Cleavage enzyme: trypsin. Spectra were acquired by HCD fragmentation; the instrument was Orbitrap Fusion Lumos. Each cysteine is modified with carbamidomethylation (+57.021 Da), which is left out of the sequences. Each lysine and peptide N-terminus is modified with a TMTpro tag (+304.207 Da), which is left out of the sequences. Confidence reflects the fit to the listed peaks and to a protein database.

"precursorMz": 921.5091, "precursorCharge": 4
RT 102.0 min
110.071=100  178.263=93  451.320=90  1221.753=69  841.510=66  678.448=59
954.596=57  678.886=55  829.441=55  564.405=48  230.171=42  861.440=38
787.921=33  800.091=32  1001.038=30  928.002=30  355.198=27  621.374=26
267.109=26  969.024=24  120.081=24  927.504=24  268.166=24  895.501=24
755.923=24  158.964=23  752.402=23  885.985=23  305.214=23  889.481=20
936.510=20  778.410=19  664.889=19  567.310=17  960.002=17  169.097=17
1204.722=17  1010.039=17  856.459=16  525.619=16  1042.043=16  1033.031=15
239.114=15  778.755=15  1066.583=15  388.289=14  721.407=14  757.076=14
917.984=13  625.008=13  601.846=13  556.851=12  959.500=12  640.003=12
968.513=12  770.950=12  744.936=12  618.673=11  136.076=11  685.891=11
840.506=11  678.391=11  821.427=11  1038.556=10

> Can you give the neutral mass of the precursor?
By the relation M = (m/z − 1.00728) × 4, M is 3682.007 Da.

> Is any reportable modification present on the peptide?
Yes, it is modified: oxidation on M7 and oxidation on M9.

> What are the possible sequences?
FDKIEDM[Oxidation]AM[Oxidation]LTFLHEPAVLYNLK [secure, 99%]

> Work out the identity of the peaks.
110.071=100[immonium H]  178.263=93[?]  451.320=90[y1+]  1221.753=69[y8+]  841.510=66[y4+]  678.448=59[y3+]
954.596=57[y5+]  678.886=55[b6++]  829.441=55[?]  564.405=48[y2+]  230.171=42[?]  861.440=38[b9++]
787.921=33[b8++]  800.091=32[?]  1001.038=30[?]  928.002=30[?]  355.198=27[?]  621.374=26[b5++]
267.109=26[internal-HE]  969.024=24[?]  120.081=24[immonium F]  927.504=24[?]  268.166=24[internal-PAV]  895.501=24[?]
755.923=24[?]  158.964=23[?]  752.402=23[b7++]  885.985=23[?]  305.214=23[tag ion]  889.481=20[?]
936.510=20[?]  778.410=19[b14+++]  664.889=19[?]  567.310=17[b2+]  960.002=17[b11-NH3++]  169.097=17[internal-PA]
1204.722=17[y8-NH3+]  1010.039=17[?]  856.459=16[?]  525.619=16[?]  1042.043=16[b12++]  1033.031=15[b12-H2O++]
239.114=15[internal-HE-CO]  778.755=15[?]  1066.583=15[?]  388.289=14[?]  721.407=14[?]  757.076=14[?]
917.984=13[b10++]  625.008=13[?]  601.846=13[?]  556.851=12[b4++]  959.500=12[b11-H2O++]  640.003=12[?]
968.513=12[b11++]  770.950=12[?]  744.936=12[?]  618.673=11[?]  136.076=11[immonium Y]  685.891=11[?]
840.506=11[?]  678.391=11[?]  821.427=11[b15+++]  1038.556=10[?]

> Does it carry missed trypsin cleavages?
1: after K3.

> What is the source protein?
Myosin-6 (Myh6, Q02566), residues 84 to 106; it is shared, with other genes numbering 1.

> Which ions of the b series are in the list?
b2, b4, b5, b6, b7, b8, b9, b10, b11, b12, b14 and b15.